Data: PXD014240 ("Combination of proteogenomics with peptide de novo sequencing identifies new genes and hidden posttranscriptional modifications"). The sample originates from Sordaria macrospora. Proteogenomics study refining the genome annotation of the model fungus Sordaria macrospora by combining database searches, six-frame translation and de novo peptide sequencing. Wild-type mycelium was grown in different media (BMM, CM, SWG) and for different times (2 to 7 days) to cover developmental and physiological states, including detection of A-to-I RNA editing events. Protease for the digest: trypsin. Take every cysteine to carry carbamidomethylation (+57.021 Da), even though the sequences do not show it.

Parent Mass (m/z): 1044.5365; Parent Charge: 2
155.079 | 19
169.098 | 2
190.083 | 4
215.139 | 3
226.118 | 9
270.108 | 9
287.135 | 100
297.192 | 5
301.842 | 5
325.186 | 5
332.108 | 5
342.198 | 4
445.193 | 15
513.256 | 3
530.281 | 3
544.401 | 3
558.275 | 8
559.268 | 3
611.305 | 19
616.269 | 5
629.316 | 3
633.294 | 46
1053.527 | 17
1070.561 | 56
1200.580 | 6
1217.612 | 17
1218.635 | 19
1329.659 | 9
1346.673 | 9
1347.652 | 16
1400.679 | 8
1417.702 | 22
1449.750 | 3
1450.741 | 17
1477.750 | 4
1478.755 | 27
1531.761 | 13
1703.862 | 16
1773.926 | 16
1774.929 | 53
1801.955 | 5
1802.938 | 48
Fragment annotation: none
Possible identities: not identified
Precursor neutral mass: 2087.058 Da